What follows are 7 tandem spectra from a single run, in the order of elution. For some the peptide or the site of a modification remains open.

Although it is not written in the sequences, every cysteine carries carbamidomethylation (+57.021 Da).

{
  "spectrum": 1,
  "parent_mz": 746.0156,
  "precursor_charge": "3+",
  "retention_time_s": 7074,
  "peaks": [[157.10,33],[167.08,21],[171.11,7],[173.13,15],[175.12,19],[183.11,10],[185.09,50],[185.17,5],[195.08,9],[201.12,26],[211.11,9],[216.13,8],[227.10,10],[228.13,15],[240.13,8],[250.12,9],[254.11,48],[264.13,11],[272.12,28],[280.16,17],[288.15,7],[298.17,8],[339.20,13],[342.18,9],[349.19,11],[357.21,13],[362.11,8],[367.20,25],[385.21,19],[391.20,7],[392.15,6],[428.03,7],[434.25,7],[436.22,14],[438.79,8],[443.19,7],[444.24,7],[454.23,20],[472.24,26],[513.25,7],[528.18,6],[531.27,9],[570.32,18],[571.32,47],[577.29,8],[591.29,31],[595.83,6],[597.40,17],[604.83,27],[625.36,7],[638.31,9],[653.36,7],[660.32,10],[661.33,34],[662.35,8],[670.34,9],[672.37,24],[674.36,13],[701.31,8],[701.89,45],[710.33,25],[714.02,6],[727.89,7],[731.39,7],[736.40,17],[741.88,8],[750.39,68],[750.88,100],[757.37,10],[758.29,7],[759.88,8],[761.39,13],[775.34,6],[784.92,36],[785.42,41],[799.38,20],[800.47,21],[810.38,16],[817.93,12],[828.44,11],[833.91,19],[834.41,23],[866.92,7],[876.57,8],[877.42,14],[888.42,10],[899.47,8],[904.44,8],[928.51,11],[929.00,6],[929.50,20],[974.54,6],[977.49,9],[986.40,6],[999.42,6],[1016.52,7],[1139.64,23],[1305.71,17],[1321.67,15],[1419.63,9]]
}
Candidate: SPSLSPS[Phospho]PPS[Phospho]PIEKTPLGER
How sure: 98%
Peak identities: 750.88 -> y13²⁺, 185.09 -> b2, 254.11 -> b3-H2O, 571.32 -> y5, 701.89 -> y13-H3PO4²⁺, 157.10 -> a2, 272.12 -> b3, 604.83 -> y11-H3PO4²⁺, 472.24 -> b5, 201.12 -> internal SL, 367.20 -> b4-H2O, 672.37 -> y6, 834.41 -> y15-H3PO4²⁺ M+1, 1139.64 -> y10, 167.08 -> b2-H2O, 929.50 -> y8, 454.23 -> b5-H2O, 175.12 -> y1, 385.21 -> b4, 833.91 -> y15-H3PO4²⁺, 570.32 -> y10²⁺, 280.16 -> internal PSL-H2O, 1305.71 -> y12-H3PO4, 173.13 -> internal SL-CO, 877.42 -> y16-H3PO4²⁺, 357.21 -> a4, 183.11 -> internal SL-H2O, 977.49 -> y18-H3PO4²⁺, 638.31 -> b7-H3PO4, 741.88 -> y13-H2O²⁺, 298.17 -> internal PSL, 362.11 -> internal PS[Phospho]P, 444.24 -> a5, 653.36 -> y12-H3PO4²⁺, 171.11 -> internal LG, 288.15 -> internal SLS, 999.42 -> b10-H3PO4

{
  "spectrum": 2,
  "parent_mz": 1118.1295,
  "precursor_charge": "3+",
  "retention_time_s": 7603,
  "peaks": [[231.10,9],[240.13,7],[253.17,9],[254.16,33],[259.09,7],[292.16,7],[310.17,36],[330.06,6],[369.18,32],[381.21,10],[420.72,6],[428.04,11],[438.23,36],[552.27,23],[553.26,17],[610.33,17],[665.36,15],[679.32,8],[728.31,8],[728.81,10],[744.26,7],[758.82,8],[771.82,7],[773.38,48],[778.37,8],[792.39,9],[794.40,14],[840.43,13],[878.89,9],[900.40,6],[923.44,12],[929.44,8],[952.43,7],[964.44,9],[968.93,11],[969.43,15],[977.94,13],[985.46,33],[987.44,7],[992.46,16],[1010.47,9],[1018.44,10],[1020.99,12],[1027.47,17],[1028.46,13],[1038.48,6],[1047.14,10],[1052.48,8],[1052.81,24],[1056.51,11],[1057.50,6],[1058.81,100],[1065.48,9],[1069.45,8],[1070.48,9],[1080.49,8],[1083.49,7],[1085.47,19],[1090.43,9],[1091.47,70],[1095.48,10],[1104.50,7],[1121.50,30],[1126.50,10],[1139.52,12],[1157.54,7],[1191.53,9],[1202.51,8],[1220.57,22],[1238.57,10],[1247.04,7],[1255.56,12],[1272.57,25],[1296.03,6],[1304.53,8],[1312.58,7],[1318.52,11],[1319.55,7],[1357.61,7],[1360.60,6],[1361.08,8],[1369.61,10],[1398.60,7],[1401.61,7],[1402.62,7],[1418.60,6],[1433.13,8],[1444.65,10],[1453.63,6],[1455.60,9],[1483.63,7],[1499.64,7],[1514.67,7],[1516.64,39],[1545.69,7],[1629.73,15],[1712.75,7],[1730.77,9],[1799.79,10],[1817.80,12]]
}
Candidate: RPDIQYPDATDEDIT[Phospho]SHVES[Phospho]EELNGAYK
How sure: 60%
Not ruled out: RPDIQYPDATDEDITS[Phospho]HVES[Phospho]EELNGAYK, 30%
Too few site-determining ions to place the modification firmly.
Peak identities for the first candidate: 773.38 -> b6, 1516.64 -> b13, 310.17 -> y2, 438.23 -> y4, 985.46 -> b8, 254.16 -> b2, 369.18 -> b3, 1121.50 -> y10-H3PO4, 1272.57 -> b11, 552.27 -> y5, 1220.57 -> y11-H3PO4, 1085.47 -> precursor-H3PO4³⁺, 610.33 -> b5, 992.46 -> y9-H3PO4, 1629.73 -> b14, 665.36 -> y6, 969.43 -> b17-H3PO4²⁺ M+1, 794.40 -> y7, 1255.56 -> b11-NH3, 923.44 -> y8, 968.93 -> b17-H3PO4²⁺, 1056.51 -> b9, 1444.65 -> y13-H3PO4, 1799.79 -> b16-H3PO4, 381.21 -> y3, 231.10 -> internal EE-CO, 1455.60 -> y12, 1090.43 -> y9, 758.82 -> b13²⁺, 728.31 -> y12²⁺, 679.32 -> y12-H3PO4²⁺, 1712.75 -> b15-H3PO4, 292.16 -> y2-H2O, 259.09 -> internal EE, 1402.62 -> b12 M+1, 1357.61 -> y12-H3PO4, 1401.61 -> b12, 1157.54 -> b10, 771.82 -> y13²⁺, 900.40 -> b16-H3PO4²⁺, 1038.48 -> b9-H2O

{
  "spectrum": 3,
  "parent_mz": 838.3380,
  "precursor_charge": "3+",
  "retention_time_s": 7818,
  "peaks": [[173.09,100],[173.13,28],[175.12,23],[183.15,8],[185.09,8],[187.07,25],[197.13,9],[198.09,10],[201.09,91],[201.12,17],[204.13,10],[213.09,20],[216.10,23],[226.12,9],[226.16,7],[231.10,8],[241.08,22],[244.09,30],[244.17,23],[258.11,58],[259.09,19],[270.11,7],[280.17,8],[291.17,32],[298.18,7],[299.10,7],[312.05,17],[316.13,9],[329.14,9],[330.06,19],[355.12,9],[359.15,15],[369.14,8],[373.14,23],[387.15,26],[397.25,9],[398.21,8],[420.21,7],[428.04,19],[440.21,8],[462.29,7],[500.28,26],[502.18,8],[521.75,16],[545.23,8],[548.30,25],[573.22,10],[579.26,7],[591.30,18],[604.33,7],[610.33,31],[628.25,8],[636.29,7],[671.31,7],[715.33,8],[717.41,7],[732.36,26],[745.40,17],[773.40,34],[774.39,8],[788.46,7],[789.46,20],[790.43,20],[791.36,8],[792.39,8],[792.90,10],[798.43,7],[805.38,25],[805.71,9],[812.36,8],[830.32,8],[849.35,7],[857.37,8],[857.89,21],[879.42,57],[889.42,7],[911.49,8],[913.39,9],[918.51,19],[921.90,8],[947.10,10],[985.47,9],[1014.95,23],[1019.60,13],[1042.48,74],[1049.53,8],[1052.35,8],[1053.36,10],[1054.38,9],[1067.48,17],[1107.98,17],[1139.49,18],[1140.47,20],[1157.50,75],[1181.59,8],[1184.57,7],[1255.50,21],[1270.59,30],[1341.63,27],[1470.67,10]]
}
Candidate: AEGEWEDQEALDYFS[Phospho]DKESGK
How sure: 99%
Peak identities: 173.09 -> a2, 201.09 -> b2, 1157.50 -> y10-H3PO4, 1042.48 -> y9-H3PO4, 258.11 -> b3, 879.42 -> y8-H3PO4, 291.17 -> y3, 244.09 -> internal DQ, 1270.59 -> y11-H3PO4, 1341.63 -> y12-H3PO4, 732.36 -> y7-H3PO4, 387.15 -> b4, 548.30 -> y5, 187.07 -> internal EG, 1014.95 -> y17-H3PO4²⁺, 216.10 -> internal DQ-CO, 373.14 -> internal EDQ, 1255.50 -> y10, 1140.47 -> y9, 1107.98 -> y19-H3PO4²⁺, 521.75 -> y9-H3PO4²⁺, 359.15 -> a4, 204.13 -> y2, 1470.67 -> y13-H3PO4, 329.14 -> internal QEA, 355.12 -> internal EDQ-H2O, 628.25 -> y10²⁺, 830.32 -> y7, 857.37 -> y15-H3PO4²⁺, 921.90 -> y16-H3PO4²⁺, 369.14 -> b4-H2O, 440.21 -> y8-H3PO4²⁺, 579.26 -> y10-H3PO4²⁺, 671.31 -> y12-H3PO4²⁺, 420.21 -> y4

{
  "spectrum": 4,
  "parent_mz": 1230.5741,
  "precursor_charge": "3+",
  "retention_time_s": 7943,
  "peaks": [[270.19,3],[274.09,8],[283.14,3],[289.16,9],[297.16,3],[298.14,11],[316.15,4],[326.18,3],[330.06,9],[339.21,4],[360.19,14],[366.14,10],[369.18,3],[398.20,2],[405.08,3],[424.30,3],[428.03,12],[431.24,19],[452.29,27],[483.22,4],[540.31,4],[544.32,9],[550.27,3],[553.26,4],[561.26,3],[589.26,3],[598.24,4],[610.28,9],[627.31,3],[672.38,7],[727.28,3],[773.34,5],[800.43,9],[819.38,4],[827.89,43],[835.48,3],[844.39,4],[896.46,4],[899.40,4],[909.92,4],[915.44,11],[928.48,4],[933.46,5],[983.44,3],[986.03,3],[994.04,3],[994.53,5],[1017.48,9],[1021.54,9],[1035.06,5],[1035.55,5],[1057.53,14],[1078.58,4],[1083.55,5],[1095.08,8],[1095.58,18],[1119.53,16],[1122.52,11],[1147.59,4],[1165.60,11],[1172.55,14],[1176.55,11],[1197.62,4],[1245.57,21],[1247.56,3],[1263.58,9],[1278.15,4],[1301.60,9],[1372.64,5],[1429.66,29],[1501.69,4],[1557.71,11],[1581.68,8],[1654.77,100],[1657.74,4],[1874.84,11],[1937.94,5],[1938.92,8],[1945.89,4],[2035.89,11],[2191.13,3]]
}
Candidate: RLS[Phospho]LPNTAWGSPSPEAAGYPGAGAEDEQQQLAANR
How sure: 99%
Peak identities: 1654.77 -> y16, 827.89 -> y16²⁺, 1429.66 -> y13, 452.29 -> b4-H3PO4, 1245.57 -> b11-H2O, 431.24 -> y4, 1119.53 -> b9, 360.19 -> y3, 1172.55 -> y10, 1057.53 -> y9, 298.14 -> internal PEA, 1874.84 -> y18, 2035.89 -> b19, 1557.71 -> y15, 1165.60 -> b11-H3PO4, 1122.52 -> b22-NH3²⁺, 915.44 -> b8-H2O, 1176.55 -> b10, 800.43 -> y7, 1021.54 -> b9-H3PO4, 1301.60 -> y11, 1263.58 -> b11, 289.16 -> y2, 544.32 -> y5, 672.38 -> y6, 933.46 -> b8, 1372.64 -> y12, 1937.94 -> b19-H3PO4, 339.21 -> b3-H3PO4, 1945.89 -> y19, 899.40 -> b17-H2O²⁺, 553.26 -> internal PSPEAA, 483.22 -> internal PGAGAE, 844.39 -> b7-H2O, 928.48 -> y8, 819.38 -> y16-NH3²⁺, 1078.58 -> b10-H3PO4, 589.26 -> internal PEAAGY, 835.48 -> b8-H3PO4, 283.14 -> internal PGAG, 550.27 -> b4, 270.19 -> b2, 369.18 -> internal SPSP

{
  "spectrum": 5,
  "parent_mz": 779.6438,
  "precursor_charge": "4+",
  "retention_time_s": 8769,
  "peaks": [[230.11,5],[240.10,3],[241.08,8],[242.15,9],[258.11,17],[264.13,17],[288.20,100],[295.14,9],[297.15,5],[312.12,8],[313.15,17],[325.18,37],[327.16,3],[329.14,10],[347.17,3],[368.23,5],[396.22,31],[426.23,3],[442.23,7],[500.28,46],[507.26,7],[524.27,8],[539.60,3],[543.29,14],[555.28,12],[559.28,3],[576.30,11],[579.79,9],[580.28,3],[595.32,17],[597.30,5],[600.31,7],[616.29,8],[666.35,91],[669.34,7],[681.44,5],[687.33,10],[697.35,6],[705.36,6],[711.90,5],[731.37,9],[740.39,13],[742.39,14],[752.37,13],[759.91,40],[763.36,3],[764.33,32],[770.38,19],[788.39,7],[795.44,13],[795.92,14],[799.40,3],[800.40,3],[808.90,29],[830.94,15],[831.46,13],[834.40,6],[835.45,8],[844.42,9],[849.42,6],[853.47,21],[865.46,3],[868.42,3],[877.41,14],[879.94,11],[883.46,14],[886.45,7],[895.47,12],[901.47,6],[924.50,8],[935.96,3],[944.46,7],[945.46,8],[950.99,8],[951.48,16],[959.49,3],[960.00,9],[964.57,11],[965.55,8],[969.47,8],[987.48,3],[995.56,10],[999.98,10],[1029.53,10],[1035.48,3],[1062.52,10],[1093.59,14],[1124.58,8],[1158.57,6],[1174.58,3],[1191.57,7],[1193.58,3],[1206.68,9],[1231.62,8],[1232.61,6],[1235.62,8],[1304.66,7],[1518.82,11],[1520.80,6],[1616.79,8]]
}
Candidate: AQPVQAFGSTLQEAAPSQLEGKLPS[Phospho]PDIR
How sure: 99%
Peak identities: 288.20 -> y2, 666.35 -> y6-H3PO4, 500.28 -> y4, 759.91 -> y14-H3PO4²⁺, 325.18 -> internal QPV, 764.33 -> y6, 396.22 -> b4, 808.90 -> y14²⁺, 595.32 -> b6, 313.15 -> internal PSQ, 258.11 -> internal QE, 830.94 -> y16-H3PO4²⁺, 1093.59 -> y10-H3PO4, 543.29 -> internal PVQAF, 742.39 -> b7, 877.41 -> y7, 795.44 -> y15-H3PO4²⁺, 895.47 -> y17-H3PO4²⁺, 555.28 -> internal PSQLE, 1518.82 -> y14-H3PO4, 964.57 -> y9-H3PO4, 879.94 -> y16²⁺, 999.98 -> y18-NH3²⁺, 329.14 -> internal QEA, 1062.52 -> y9, 295.14 -> internal PSQ-H2O, 242.15 -> internal LQ, 844.42 -> y15²⁺, 1206.68 -> y11-H3PO4, 1616.79 -> y14, 969.47 -> b10-H2O, 524.27 -> b5, 1304.66 -> y11, 886.45 -> b9, 600.31 -> internal PVQAFG, 507.26 -> y13³⁺, 1191.57 -> y10, 944.46 -> y17²⁺, 297.15 -> b3, 368.23 -> a4, 230.11 -> internal QE-CO, 935.96 -> y17-NH3²⁺, 987.48 -> b10, 800.40 -> y14-NH3²⁺, 868.42 -> b9-H2O, 347.17 -> internal QAF, 539.60 -> y14³⁺, 799.40 -> b8, 959.49 -> y18-H3PO4²⁺, 240.10 -> internal QE-H2O, 426.23 -> internal PSQL, 327.16 -> internal AAPS

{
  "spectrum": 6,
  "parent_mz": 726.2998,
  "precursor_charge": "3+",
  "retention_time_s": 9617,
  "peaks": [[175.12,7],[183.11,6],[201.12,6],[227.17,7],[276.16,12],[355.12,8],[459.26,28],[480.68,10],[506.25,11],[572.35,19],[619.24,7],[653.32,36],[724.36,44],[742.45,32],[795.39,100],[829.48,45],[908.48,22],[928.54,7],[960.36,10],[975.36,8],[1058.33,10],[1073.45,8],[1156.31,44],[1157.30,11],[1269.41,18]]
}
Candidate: HIDDS[Phospho]S[Phospho]PEDLIAAFTETR
How sure: 90%
Peak identities: 795.39 -> y7, 724.36 -> y6, 1156.31 -> b9, 653.32 -> y5, 908.48 -> y8, 1269.41 -> b10, 276.16 -> y2, 506.25 -> y4, 1058.33 -> b9-H3PO4, 175.12 -> y1, 227.17 -> internal LI

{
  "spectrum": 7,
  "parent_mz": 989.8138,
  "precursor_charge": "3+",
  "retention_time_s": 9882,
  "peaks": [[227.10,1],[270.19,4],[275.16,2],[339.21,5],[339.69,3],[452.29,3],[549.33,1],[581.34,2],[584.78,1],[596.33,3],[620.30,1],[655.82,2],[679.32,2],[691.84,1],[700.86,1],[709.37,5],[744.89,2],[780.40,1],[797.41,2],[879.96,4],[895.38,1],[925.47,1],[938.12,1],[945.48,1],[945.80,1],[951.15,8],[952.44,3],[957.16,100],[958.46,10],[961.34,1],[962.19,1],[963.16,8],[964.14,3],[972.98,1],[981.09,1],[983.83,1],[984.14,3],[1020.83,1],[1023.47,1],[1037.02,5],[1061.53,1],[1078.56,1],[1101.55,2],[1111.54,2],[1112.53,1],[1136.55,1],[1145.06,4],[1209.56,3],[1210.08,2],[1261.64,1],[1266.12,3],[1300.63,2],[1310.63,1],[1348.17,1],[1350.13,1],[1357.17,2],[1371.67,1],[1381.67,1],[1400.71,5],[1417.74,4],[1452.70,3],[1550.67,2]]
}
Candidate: RLS[Phospho]LESEGAGEGAAAAPELSALEEAFRR
How sure: 99%
Peak identities: 957.16 -> precursor-H3PO4³⁺, 709.37 -> y12²⁺, 1400.71 -> y12-NH3, 1037.02 -> y21²⁺, 339.21 -> b3-H3PO4, 1417.74 -> y12, 879.96 -> y17²⁺, 270.19 -> b2, 1145.06 -> y23²⁺, 1266.12 -> y25²⁺, 984.14 -> precursor-NH3³⁺, 1209.56 -> y24²⁺, 339.69 -> y5²⁺, 596.33 -> y10²⁺, 1452.70 -> b16-H3PO4, 452.29 -> b4-H3PO4, 797.41 -> b7-H3PO4, 1101.55 -> y22²⁺, 1300.63 -> y26-H3PO4²⁺, 679.32 -> b5, 1111.54 -> b11-H3PO4, 275.16 -> y4²⁺, 655.82 -> b14-H3PO4²⁺, 1357.17 -> y27-H3PO4²⁺, 744.89 -> y13²⁺, 581.34 -> b5-H3PO4, 1550.67 -> b16, 1381.67 -> b15-H3PO4, 584.78 -> b12-H3PO4²⁺, 620.30 -> b13-H3PO4²⁺, 1348.17 -> b27-H3PO4²⁺, 972.98 -> y19²⁺, 1023.47 -> b9, 925.47 -> b9-H3PO4, 700.86 -> y12-NH3²⁺, 549.33 -> y4, 1061.53 -> y9-NH3, 895.38 -> b7, 780.40 -> y14²⁺, 1078.56 -> y9, 1136.55 -> y23-NH3²⁺, 227.10 -> internal PE, 1310.63 -> b14-H3PO4

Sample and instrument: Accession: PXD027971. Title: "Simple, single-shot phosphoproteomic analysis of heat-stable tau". The study's record names Macaca mulatta and Rattus norvegicus. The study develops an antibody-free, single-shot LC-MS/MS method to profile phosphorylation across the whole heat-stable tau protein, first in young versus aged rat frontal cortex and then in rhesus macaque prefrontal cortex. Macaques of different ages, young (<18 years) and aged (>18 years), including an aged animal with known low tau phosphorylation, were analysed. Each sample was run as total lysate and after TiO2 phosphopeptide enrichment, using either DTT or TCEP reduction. Conditions of this sample: material: dorsolateral prefrontal cortex; time: 28.6 years of age; age group: aged; extract: heat-stable fraction, TiO2 phosphopeptide enrichment. Digestion enzyme: trypsin. The mass spectrometer was Q Exactive.